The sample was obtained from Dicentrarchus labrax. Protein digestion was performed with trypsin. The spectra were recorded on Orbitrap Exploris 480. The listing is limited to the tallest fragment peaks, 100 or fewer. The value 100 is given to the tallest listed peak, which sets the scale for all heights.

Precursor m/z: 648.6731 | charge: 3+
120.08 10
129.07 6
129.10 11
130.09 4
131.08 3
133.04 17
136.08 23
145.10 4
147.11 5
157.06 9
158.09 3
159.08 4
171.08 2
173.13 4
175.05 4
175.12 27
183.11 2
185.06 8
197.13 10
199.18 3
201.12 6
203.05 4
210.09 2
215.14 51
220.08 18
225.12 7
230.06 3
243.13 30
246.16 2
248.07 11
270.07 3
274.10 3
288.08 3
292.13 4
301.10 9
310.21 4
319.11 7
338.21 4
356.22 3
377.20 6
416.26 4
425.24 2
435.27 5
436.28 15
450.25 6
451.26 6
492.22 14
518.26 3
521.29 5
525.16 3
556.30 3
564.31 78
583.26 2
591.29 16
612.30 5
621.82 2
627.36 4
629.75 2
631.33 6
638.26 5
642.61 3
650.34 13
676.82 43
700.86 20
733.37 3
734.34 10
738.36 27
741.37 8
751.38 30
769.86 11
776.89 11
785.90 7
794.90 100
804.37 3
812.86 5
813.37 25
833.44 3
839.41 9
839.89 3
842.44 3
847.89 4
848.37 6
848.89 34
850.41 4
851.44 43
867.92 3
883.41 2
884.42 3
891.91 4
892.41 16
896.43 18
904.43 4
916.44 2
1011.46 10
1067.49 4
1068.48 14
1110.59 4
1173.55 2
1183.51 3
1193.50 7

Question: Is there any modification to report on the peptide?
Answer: No reportable modification.

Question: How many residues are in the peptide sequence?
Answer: Number of residues: 17.

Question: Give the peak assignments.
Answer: 175.12 y1; 416.26 y3; 451.26 y7++; 564.31 y9++; 621.82 y10++; 650.34 y11++; 700.86 y12++; 751.38 y13++; 794.90 y14++; 851.44 y15++; 243.13 b2; 356.22 b3; 158.09 y1-NH3; 1110.59 y9-NH3; 785.90 y14-H2O++; 842.44 y15-H2O++; 225.12 b2-H2O; 338.21 b3-H2O; 425.24 b4-H2O; 896.43 b9-H2O; 591.29 b11-H2O++; 215.14 a2; 131.08 internal TG-CO; 159.08 internal TG; 173.13 internal IS-CO; 183.11 internal IS-H2O; 201.12 internal IS; 274.10 internal TGD

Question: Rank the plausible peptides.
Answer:
1. ELISTTGDPERISELQR	confident
Likely co-fragmented peptide: C[Carbamidomethyl]SASADERYYGYAGAFR (3+), giving 248.07 b2; 319.11 b3; 450.25 y4; 741.37 y7; 904.43 y8; 1067.49 y9